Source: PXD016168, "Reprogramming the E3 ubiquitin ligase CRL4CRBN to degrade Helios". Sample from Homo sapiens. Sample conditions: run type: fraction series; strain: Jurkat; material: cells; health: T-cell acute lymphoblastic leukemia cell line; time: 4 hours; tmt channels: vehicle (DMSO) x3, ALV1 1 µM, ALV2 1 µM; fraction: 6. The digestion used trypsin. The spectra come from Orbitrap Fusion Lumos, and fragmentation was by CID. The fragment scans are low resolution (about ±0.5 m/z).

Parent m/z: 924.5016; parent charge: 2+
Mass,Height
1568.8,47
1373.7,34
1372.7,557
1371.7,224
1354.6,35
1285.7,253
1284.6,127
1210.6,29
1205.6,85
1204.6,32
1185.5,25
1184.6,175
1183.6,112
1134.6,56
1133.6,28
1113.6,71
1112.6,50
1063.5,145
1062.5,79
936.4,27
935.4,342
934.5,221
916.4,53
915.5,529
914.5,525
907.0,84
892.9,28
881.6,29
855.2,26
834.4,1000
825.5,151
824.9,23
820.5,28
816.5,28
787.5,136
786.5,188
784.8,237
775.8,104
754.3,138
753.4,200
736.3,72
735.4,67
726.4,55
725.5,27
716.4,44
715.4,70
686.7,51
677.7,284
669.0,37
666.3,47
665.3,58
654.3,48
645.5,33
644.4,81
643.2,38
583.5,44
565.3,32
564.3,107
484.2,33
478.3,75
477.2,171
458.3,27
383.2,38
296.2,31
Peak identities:
* 477.2 = y4+
* 564.3 = y5+
* 665.3 = y6+
* 736.3 = y7+
* 934.5 = y9+
* 1062.5 = y10+
* 1133.6 = y11+
* 1204.6 = y12+
* 458.3 = b2+
* 644.4 = b4+
* 715.4 = b5+
* 786.5 = b6+
* 914.5 = b7+
* 1112.6 = b9+
* 1183.6 = b10+
* 1284.6 = b11+
* 1371.7 = b12+
* 1285.7 = y13-H2O+
* 1372.7 = y14-H2O+
* 1354.6 = b12-NH3+
* 915.5 = prec-H2O++
* 478.3 = y4+ isotope
* 565.3 = y5+ isotope
* 645.5 = b4+ isotope
Ranked matches:
1. (+229.16)-IDSVAAQPTATSPVVY, 0.99
Modified residues: a TMT 6/10/11-plex tag on the N-terminus | Formula: C80[13C]4H135N18[15N]O27 | Error: +0.4 ppm | Cleavages seen: 9 of 15 | Taxon: Homo sapiens